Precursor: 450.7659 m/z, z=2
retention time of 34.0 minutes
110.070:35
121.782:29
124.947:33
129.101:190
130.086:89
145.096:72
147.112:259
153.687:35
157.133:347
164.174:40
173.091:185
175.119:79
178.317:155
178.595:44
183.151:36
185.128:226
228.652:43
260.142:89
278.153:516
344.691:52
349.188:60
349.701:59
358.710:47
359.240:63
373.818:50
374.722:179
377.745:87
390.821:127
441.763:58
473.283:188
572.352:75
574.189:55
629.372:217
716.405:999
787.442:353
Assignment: LASGVNALR [99%]
Modifications: none
Molecular formula: C38H69N13O12
Monoisotopic mass: 899.5189 Da
Matched intensity: 52%
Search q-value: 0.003
Residues the ladder does not order: A7-L8
Peaks accounted for: y7 (716.405), y8 (787.442), a2 (157.133), b2 (185.128), y6 (629.372), y4 (473.283), y1 (175.119), y5 (572.352), y3 (359.240), y7-H2O²⁺ (349.701), parent-H2O²⁺ (441.763), y7²⁺ (358.710)

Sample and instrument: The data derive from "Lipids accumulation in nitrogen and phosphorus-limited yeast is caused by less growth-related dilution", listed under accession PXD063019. Organisms in this study: Yarrowia lipolytica and Rhodotorula toruloides. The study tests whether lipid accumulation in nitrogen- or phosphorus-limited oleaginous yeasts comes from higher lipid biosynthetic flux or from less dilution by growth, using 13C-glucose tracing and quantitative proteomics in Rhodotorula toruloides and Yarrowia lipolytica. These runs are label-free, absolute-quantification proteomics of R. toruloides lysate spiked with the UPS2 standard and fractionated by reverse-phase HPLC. The digestion used trypsin. The fragmentation method was HCD.